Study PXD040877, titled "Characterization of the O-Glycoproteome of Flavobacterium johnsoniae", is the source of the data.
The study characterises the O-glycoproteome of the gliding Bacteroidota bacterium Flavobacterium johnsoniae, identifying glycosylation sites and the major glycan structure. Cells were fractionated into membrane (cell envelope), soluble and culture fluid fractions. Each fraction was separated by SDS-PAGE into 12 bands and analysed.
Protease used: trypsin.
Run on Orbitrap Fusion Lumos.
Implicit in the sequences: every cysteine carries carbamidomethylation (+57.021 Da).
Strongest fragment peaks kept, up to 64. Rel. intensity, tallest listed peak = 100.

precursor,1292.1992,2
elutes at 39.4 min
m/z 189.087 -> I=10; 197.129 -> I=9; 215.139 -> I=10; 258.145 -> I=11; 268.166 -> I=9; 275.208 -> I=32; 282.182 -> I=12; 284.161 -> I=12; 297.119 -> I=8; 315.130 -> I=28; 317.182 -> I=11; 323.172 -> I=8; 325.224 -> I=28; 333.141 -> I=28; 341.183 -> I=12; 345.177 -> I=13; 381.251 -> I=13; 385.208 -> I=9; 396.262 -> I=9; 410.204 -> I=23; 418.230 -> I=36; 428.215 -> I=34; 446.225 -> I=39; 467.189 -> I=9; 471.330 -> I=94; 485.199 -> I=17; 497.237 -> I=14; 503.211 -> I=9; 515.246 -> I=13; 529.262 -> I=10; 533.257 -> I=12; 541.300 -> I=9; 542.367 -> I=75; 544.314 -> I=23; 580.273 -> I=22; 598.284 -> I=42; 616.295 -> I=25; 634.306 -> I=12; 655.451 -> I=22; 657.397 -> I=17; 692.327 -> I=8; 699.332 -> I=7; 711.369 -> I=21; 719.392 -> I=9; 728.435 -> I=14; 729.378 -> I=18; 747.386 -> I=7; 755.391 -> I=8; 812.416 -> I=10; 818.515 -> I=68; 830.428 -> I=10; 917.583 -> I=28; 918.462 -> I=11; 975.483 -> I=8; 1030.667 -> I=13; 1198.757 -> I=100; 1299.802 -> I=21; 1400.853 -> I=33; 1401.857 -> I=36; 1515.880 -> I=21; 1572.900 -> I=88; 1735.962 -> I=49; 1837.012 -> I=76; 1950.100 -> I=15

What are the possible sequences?
TSSGISTITYGDTTPALVYIAPVKK
Estimated probability: 99%
Competing matches: none in contention

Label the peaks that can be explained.
- y(2), 275.208
- y(4), 471.330
- y(5), 542.367
- y(6), 655.451
- y(7), 818.515
- y(8), 917.583
- y(9), 1030.667
- y(11), 1198.757
- y(12), 1299.802
- y(13), 1400.853
- y(14), 1515.880
- y(15), 1572.900
- y(16), 1735.962
- y(17), 1837.012
- y(18), 1950.100
- b(2), 189.087
- b(4), 333.141
- b(5), 446.225
- b(6), 533.257
- b(7), 634.306
- b(8), 747.386
- b(4)-H2O, 315.130
- b(5)-H2O, 428.215
- b(6)-H2O, 515.246
- b(7)-H2O, 616.295
- b(8)-H2O, 729.378
- b(9)-H2O, 830.428
- a(5), 418.230
- a(8), 719.392
- internal PV, 197.129
- internal TI, 215.139
- internal SGI, 258.145
- internal APV, 268.166
- internal PAL, 282.182
- internal PVK, 325.224
- internal SSGI, 345.177
- internal PALV, 381.251
- internal APVK, 396.262
- internal PALVY, 544.314
- internal PALVYI, 657.397
- y(13) isotope, 1401.857

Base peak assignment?
The annotation at m/z 1198.757 is y(11), which stands for the last 11 residues (PALVYIAPVKK), charge 1+.

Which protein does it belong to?
Hypothetical lipoprotein (Fjoh_0405, A5FMX3), residues 168 to 192.

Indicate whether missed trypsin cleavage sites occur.
Yes, 1: after K24.